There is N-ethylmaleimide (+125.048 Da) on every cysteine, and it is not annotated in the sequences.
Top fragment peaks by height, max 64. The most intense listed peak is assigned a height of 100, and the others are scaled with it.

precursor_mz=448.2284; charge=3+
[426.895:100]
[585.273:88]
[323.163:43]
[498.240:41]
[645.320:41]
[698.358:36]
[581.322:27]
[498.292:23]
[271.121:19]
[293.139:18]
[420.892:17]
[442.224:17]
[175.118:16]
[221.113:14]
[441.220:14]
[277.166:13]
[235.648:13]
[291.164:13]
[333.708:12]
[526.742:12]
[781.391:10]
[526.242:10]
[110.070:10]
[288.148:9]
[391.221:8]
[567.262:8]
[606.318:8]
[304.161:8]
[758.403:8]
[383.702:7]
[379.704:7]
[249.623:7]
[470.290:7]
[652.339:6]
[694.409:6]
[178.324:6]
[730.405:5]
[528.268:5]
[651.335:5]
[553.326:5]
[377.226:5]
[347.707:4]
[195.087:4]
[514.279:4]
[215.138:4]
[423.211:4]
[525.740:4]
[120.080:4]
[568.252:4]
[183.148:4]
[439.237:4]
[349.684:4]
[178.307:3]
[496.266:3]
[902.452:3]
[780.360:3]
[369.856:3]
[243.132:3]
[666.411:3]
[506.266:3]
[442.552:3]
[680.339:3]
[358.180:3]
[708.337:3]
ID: MRPLM[Oxidation]LSGHER (confidence 99%)
PTMs: oxidation on M5 | Monoisotopic mass: 1341.6646 Da | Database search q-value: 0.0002 | Neutral mass: 1341.663 Da | Order not fixed by the main ion series: P3-M5
Annotation: parent-CH4SO 3+ (426.90) | y5 (585.27) | b5 2+ (323.16) | y4 (498.24) | b5 (645.32) | y6 (698.36) | b5-CH4SO (581.32) | b2-NH3 (271.12) | y5 2+ (293.14) | parent-H2O 3+ (442.22) | y1 (175.12) | y3 2+ (221.11) | y3 (441.22) | y7-CH4SO (781.39) | H immonium (110.07) | b2 (288.15) | y5-H2O (567.26) | y10 2+ (606.32) | y2 (304.16) | b6 (758.40) | b6 2+ (379.70) | y4 2+ (249.62) | b6-CH4SO (694.41) | a6 (730.41) | y9 2+ (528.27) | internal-GH (195.09) | internal-RPLM[Oxidation] (514.28) | y3-H2O (423.21) | y5-NH3 (568.25) | y6 2+ (349.68) | y9-CH4SO 2+ (496.27) | b8 (902.45) | parent-NH3 3+ (442.55) | y6-H2O (680.34) | internal-PLM[Oxidation] (358.18)

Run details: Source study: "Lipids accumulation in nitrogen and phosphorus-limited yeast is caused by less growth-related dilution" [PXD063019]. The study's record names Yarrowia lipolytica and Rhodotorula toruloides. Sample details: strain: IFO0880; material: cells; method: label-free data-dependent acquisition, Orbitrap Fusion Lumos. Proteolytic enzyme: trypsin. Acquired with HCD fragmentation.